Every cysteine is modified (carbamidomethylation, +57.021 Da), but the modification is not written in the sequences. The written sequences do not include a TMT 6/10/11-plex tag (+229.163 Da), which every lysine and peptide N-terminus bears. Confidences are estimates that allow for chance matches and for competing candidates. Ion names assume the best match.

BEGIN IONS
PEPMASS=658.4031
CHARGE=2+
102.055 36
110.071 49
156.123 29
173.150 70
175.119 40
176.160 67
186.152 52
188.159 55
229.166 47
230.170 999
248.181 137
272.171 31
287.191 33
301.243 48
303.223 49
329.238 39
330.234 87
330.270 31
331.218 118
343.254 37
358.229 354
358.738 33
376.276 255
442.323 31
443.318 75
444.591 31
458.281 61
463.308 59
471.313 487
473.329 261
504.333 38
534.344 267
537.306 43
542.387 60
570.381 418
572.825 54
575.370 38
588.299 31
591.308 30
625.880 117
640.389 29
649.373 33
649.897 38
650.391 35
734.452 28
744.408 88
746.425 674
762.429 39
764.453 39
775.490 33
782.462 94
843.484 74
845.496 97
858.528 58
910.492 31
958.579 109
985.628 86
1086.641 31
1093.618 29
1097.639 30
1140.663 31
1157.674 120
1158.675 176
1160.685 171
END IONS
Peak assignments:
| m/z | ion |
|---|---|
| 230.170 | intact tag |
| 330.234 | a1 |
| 358.229 | b1 |
| 376.276 | y1 |
| 443.318 | a2 |
| 463.308 | y2 |
| 471.313 | b2 |
| 534.344 | y3 |
| 542.387 | a3 |
| 570.381 | b3 |
| 649.373 | y4 |
| 746.425 | y5 |
| 764.453 | b5-H2O |
| 782.462 | b5 |
| 845.496 | y6 |
| 958.579 | y7 |
Peptide: QLVPDASK
Confidence: 0.99
Formula: C53[13C]8H104N12[15N]2O17 | Precursor error: +0.3 ppm | Matched intensity: 59% | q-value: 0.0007 | Protein: PDZ and LIM domain protein 7 (Pdlim7, Q9Z1Z9) | Location: 138-145 | Taxon: Rattus norvegicus | Precursor neutral mass: 1314.792 Da

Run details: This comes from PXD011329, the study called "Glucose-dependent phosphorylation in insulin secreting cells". Species sampled: Rattus norvegicus. Sample details: strain: INS-1E; material: cell lysate; medium: Krebs-Ringer bicarbonate HEPES buffer; multiplexed conditions: high glucose 16.7 mM and low glucose 2.5 mM at 5, 30 and 60 min. For digestion, trypsin was used. Instrument = LTQ Orbitrap Elite.